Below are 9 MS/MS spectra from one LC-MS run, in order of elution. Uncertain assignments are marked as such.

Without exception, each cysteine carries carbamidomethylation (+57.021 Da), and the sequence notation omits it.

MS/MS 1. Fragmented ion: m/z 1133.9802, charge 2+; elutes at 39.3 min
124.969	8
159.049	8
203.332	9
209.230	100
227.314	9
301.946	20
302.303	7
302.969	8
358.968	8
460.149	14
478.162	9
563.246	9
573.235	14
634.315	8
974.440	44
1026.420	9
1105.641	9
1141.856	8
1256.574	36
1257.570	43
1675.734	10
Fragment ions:
b4-H2O: 460.149
b4: 478.162
b5-H2O: 573.235
y6: 634.315
y9: 974.440
y12: 1256.574
y12 isotope: 1257.570
Top candidate: CSETISDSEPGQPENGTEAEK with an M+2 precursor 60%

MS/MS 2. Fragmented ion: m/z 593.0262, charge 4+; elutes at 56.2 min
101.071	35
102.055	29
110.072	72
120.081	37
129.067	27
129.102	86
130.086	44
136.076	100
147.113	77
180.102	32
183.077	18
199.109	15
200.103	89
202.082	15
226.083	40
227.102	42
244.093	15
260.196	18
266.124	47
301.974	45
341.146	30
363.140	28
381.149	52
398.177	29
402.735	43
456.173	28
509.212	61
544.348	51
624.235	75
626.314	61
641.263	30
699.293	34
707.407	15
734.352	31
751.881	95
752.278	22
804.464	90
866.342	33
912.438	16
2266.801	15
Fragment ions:
Q immonium: 101.071
E immonium: 102.055
H immonium: 110.072
y1-H2O: 129.102
y1-NH3: 130.086
Y immonium: 136.076
y1: 147.113
PE-CO internal: 199.109
PE internal: 227.102
QD internal: 244.093
y2: 260.196
b2: 266.124
NPE internal: 341.146
b3-H2O: 363.140
b3: 381.149
y7(2+): 402.735
PEND internal: 456.173
b4: 509.212
y5: 544.348
b5: 624.235
PENDKD internal: 699.293
y6: 707.407
y13(2+): 751.881
y7: 804.464
b7: 866.342
Top candidate: HQDQDQNPENDKDPYGNLLK with an M+1 precursor 99%
Mods: none; Backbone bonds with an ion: 10 of 19

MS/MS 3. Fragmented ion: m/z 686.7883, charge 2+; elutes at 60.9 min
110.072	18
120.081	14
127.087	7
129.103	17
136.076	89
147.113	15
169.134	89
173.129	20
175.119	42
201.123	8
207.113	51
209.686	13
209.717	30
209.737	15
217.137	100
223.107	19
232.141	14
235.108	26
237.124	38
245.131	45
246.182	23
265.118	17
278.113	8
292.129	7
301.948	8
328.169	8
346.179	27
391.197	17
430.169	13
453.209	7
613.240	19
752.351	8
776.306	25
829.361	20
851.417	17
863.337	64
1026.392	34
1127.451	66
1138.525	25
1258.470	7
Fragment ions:
Y immonium: 136.076
y1: 175.119
a2: 217.137
TY-CO internal: 237.124
b2: 245.131
TY internal: 265.118
b3-H2O: 328.169
b3: 346.179
y3: 453.209
y4: 613.240
y5: 776.306
y6: 863.337
y7: 1026.392
y8: 1127.451
y9: 1258.470
Top candidate: LMTYSYCYDR with an M+1 precursor 99%
Mods: only the fixed ones; Backbone bonds with an ion: 8 of 9

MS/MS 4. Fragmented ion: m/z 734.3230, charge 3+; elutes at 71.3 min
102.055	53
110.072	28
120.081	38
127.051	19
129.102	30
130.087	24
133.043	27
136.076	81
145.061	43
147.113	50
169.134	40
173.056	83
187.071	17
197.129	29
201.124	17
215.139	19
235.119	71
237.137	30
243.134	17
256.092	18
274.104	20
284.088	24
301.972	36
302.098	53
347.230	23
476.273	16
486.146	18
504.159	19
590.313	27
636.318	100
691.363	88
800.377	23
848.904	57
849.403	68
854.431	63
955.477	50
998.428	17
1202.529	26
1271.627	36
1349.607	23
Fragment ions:
E immonium: 102.055
H immonium: 110.072
F immonium: 120.081
y1-H2O: 129.102
y1-NH3: 130.087
C(cam) immonium: 133.043
Y immonium: 136.076
a2: 145.061
y1: 147.113
b2: 173.056
GE internal: 187.071
SL internal: 201.124
PH internal: 235.119
a3: 274.104
b3-H2O: 284.088
b3: 302.098
y3: 347.230
y4: 476.273
b5-H2O: 486.146
b5: 504.159
y5: 590.313
y6: 691.363
y13(2+): 800.377
y14(2+): 848.904
y14(2+) isotope: 849.403
y7: 854.431
y8: 955.477
b9: 998.428
y10: 1202.529
y11: 1349.607
Top candidate: DGESDPHLFSCTYTNESLK with an M+1 precursor 99%
Mods: only the fixed ones; Backbone bonds with an ion: 13 of 18

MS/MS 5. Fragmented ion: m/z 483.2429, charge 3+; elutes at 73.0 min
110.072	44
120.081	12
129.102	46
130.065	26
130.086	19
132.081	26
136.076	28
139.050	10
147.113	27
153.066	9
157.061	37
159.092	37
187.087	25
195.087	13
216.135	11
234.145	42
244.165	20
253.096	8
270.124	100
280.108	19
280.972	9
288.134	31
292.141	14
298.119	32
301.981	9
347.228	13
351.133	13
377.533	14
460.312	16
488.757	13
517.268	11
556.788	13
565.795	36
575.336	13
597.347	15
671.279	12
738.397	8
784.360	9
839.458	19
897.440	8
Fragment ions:
H immonium: 110.072
y1-H2O: 129.102
y1-NH3: 130.086
Y immonium: 136.076
y1: 147.113
W immonium: 159.092
GH internal: 195.087
y2-H2O: 216.135
y2: 234.145
a2: 288.134
PGH internal: 292.141
b2-H2O: 298.119
y3: 347.228
y10(3+): 377.533
y4: 460.312
y8(2+): 488.757
y9(2+): 517.268
y10-H2O(2+): 556.788
y10(2+): 565.795
y5: 575.336
PGHTYD internal: 671.279
y6: 738.397
Top candidate: EWPGHTYDLLSK with an M+2 precursor 99%
Mods: none; Backbone bonds with an ion: 9 of 11

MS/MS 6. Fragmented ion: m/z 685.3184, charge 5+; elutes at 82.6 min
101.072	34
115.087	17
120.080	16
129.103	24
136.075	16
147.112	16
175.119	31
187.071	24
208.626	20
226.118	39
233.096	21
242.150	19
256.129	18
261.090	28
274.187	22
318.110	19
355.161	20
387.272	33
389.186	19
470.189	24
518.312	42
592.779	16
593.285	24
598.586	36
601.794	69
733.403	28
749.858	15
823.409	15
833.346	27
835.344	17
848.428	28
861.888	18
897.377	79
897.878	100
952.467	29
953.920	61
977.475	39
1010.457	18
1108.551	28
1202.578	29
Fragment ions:
Q immonium: 101.072
F immonium: 120.080
Y immonium: 136.075
y1: 175.119
QP internal: 226.118
QL internal: 242.150
y2: 274.187
QPE internal: 355.161
y3: 387.272
PQED internal: 470.189
y4: 518.312
y10-NH3(2+): 593.285
b15(3+): 598.586
y10(2+): 601.794
y6: 733.403
y13-NH3(2+): 749.858
b14(2+): 833.346
y7: 848.428
b15(2+): 897.377
b15(2+) isotope: 897.878
b16(2+): 953.920
y8: 977.475
b17(2+): 1010.457
y10: 1202.578
Top candidate: NM[Oxidation]GYHHQPEHEAFAQLLQ[Deamidated]APQEDSQMLVR with an M+1 precursor 50% or NM[Oxidation]GYHHQPEHEAFAQLLQAPQEDSQMLVR with an M+2 precursor 40%
Either deamidation, or the instrument picked a heavier isotope.

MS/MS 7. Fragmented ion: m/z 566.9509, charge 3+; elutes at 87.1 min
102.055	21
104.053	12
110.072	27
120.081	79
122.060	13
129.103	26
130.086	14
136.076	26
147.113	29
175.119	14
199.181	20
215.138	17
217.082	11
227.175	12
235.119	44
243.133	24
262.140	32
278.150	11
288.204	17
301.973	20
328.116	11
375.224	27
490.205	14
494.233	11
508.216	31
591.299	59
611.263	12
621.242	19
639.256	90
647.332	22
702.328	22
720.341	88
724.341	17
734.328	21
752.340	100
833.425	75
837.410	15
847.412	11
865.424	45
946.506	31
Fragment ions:
E immonium: 102.055
M immonium: 104.053
H immonium: 110.072
y1-H2O: 129.103
y1-NH3: 130.086
y1: 147.113
LL-CO internal: 199.181
LE-CO internal: 215.138
ES internal: 217.082
LL internal: 227.175
b2: 235.119
LE internal: 243.133
y2: 262.140
y3: 375.224
b5-H2O: 490.205
b5: 508.216
y5: 591.299
a6: 611.263
b6-H2O: 621.242
b6: 639.256
y6-H2O: 702.328
y6: 720.341
a7: 724.341
b7-H2O: 734.328
b7: 752.340
y7: 833.425
b8-H2O: 847.412
b8: 865.424
y8: 946.506
Top candidate: HPSADMLLLESELDK with an M+1 precursor 99%
Mods: none; Backbone bonds with an ion: 10 of 14; Organism: Arabidopsis thaliana

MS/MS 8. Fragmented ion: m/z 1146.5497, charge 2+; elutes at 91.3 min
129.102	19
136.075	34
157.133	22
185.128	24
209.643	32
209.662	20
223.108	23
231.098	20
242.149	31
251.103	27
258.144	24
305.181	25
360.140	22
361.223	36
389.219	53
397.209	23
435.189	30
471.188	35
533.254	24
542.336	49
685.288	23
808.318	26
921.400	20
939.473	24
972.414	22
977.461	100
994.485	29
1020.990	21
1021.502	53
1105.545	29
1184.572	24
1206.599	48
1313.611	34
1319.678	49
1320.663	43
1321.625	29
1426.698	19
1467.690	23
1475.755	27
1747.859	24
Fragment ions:
y1-H2O: 129.102
Y immonium: 136.075
a2: 223.108
b2: 251.103
y2-H2O: 258.144
YGVD internal: 435.189
b4: 471.188
y4: 533.254
b6: 685.288
y17(2+): 939.473
b9: 972.414
y8: 977.461
y18(2+): 1020.990
y9: 1105.545
y10: 1206.599
y11: 1319.678
y13: 1475.755
Top candidate: SYYGVDMGVLTKPFAEEQEK with an M+1 precursor 99%
Mods: none; Backbone bonds with an ion: 10 of 19

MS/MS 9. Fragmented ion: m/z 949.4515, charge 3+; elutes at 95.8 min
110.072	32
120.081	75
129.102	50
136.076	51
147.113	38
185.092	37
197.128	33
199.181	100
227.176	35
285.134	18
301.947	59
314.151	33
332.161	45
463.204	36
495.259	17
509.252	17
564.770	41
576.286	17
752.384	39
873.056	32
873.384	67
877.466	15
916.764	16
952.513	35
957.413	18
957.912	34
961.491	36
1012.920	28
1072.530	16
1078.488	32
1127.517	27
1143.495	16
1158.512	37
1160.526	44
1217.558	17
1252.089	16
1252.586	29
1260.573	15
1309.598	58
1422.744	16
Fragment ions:
F immonium: 120.081
y1-H2O: 129.102
Y immonium: 136.076
y1: 147.113
b2: 197.128
y9: 952.513
y22(2+): 1252.089
y22(2+) isotope: 1252.586
Top candidate: VPFTQDIDDKEAN[Deamidated]CFLSLGYIQGSK 40% or VPFTQ[Deamidated]DIDDKEANCFLSLGYIQGSK 10%
The peaks do not settle the modification site.

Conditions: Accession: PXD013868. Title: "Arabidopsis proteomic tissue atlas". The sample is from Arabidopsis thaliana. Protease for the digest: trypsin. Note that the data were acquired on Q Exactive HF with HCD fragmentation.